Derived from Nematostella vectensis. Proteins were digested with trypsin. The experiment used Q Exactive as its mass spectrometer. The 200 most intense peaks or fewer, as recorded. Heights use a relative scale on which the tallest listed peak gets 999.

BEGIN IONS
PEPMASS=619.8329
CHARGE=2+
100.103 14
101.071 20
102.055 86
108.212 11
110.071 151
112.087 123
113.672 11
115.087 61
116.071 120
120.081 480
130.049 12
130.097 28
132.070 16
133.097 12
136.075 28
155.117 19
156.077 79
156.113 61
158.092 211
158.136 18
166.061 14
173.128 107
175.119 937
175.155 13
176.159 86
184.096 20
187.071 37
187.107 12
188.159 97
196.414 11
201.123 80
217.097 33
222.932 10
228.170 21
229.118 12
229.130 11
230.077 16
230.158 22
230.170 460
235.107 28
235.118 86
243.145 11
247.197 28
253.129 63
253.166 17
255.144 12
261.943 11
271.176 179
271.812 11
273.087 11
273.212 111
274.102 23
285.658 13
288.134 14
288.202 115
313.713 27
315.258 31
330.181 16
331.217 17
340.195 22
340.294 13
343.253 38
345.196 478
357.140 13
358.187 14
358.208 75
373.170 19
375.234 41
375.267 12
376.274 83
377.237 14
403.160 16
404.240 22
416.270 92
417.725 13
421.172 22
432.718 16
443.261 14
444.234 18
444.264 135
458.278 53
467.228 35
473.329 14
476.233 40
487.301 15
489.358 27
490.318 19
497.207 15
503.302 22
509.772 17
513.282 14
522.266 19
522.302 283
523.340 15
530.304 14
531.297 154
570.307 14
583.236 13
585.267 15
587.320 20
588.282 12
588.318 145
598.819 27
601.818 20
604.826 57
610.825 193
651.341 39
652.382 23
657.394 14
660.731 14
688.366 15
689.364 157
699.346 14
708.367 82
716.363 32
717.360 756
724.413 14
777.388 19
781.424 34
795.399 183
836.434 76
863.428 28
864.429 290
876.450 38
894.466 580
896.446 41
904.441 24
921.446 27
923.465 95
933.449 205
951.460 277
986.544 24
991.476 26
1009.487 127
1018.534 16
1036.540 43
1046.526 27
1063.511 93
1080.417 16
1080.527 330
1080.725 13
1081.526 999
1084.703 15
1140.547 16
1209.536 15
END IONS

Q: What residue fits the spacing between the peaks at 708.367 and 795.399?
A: Spacing 87.032 -> serine (S), residue mass 87.032.

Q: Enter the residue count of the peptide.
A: 9 residues in total.

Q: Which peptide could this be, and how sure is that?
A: (+229.16)-DVSGEFSLR - high

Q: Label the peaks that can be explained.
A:
175.119 → y1
717.360 → b5
894.466 → y8
120.081 → imm(F)
345.196 → b1
230.170 → whole tag
864.429 → b6
522.302 → y4
951.460 → b7
158.092 → y1-NH3
933.449 → b7-H2O
610.825 → parent-H2O++
795.399 → y7
271.176 → y2-NH3
689.364 → a5
531.297 → b3
588.318 → b4
444.264 → b2
112.087 → imm(R-NH3)
288.202 → y2
173.128 → internal SL-CO
923.465 → a7
416.270 → a2
102.055 → imm(E)
708.367 → y6
201.123 → internal SL
836.434 → a6
358.208 → y3-NH3
375.234 → y3
651.341 → y5
876.450 → y8-H2O
187.071 → internal GE
217.097 → internal FS-H2O
235.107 → internal FS
1046.526 → b8-H2O
274.102 → internal SGE
503.302 → a3
421.172 → internal SGEF
373.170 → internal VSGE
777.388 → y7-H2O
699.346 → b5-H2O
570.307 → b4-H2O
513.282 → b3-H2O
187.107 → internal VS